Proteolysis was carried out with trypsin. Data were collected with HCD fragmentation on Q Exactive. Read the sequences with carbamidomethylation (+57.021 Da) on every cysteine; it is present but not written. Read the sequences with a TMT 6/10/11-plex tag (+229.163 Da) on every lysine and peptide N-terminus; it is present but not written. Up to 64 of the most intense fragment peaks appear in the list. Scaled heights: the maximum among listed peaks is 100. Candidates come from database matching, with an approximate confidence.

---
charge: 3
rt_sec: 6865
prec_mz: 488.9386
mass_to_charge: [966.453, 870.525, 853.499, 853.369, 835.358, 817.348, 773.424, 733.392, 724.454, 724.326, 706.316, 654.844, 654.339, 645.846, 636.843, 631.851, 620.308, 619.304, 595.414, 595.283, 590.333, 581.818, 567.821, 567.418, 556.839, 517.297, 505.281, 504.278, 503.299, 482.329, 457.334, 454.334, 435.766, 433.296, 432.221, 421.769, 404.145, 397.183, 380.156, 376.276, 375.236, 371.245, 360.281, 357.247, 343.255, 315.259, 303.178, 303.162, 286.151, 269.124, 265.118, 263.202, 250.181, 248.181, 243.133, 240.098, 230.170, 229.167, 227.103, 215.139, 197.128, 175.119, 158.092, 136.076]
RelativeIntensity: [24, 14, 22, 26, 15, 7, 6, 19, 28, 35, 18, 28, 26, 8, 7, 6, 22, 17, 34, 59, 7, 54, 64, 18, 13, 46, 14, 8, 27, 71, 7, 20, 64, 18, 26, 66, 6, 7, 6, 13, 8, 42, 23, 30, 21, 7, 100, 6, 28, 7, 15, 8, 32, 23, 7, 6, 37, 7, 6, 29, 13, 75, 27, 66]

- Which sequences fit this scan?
  LRLEEYEQR [confident]

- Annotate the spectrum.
  136.076 = imm(Y) | 158.092 = y1-NH3 | 175.119 = y1 | 215.139 = LE-CO internal | 230.170 = cleaved tag | 243.133 = LE internal | 250.181 = b2(2+) | 286.151 = y2-NH3 | 303.178 = y2 | 315.259 = a1 | 343.255 = b1 | 371.245 = b4(2+) | 432.221 = y3 | 435.766 = b5(2+) | 482.329 = b2-NH3 | 517.297 = b6(2+) | 581.818 = b7(2+) | 595.283 = y4 | 595.414 = b3-NH3 | 636.843 = b8-H2O(2+) | 645.846 = b8(2+) | 706.316 = y5-H2O | 724.326 = y5 | 724.454 = b4-NH3 | 835.358 = y6-H2O | 853.369 = y6 | 853.499 = b5-NH3 | 870.525 = b5 | 966.453 = y7

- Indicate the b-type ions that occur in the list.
  b1, b2, b4, b5, b6, b7 and b8.

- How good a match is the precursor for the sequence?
  The deviation from the calculated m/z of 488.9385 is +0.3 ppm.